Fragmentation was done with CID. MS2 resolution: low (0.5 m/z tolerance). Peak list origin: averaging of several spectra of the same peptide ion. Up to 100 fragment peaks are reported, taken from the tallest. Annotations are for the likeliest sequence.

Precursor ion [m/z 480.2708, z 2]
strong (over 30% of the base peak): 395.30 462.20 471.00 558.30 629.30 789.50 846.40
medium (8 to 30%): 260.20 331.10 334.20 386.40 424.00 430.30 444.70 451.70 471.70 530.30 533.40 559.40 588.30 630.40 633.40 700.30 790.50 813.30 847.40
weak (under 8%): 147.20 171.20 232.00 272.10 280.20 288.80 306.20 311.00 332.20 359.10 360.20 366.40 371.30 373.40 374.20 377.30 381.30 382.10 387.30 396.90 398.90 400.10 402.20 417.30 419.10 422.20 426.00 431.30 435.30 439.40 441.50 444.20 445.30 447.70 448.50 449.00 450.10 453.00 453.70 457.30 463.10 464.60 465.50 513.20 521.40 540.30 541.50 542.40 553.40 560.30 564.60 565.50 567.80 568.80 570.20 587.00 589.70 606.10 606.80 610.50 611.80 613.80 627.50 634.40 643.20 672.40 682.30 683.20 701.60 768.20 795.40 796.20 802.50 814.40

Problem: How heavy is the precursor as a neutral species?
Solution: 958.527 Da, i.e. (m/z − 1.00728) × 2.

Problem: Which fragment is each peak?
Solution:
mz,ion
260.20,y2 +LK
430.30,y4 +GL
558.30,y5 +Q
629.30,y6 +A
789.50,y7 +C[Carbamidomethyl]
395.30,y7++
846.40,y8 +G
424.00,y8++
331.10,b3 +LGC[Carbamidomethyl]
402.20,b4 +A
530.30,b5 +Q
700.30,b7 +GL
813.30,b8 +L
513.20,b5-NH3
570.20,b6-NH3
682.30,b7-H2O
795.40,b8-H2O
471.00,precursor-H2O++
431.30,y4 iso1
559.40,y5 iso1
630.40,y6 iso1
790.50,y7 iso1
814.40,b8 iso1
847.40,y8 iso1

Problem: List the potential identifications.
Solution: LGC[Carbamidomethyl]AQGLLK
Reliability: 99%

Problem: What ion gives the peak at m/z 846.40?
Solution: That's y8 at m/z 846.40, in other words the last 8 residues (GCAQGLLK), charge 1+.

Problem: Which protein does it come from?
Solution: 40 kDa peptidyl-prolyl cis-trans isomerase (wis2, Q11004), residues 303 to 311.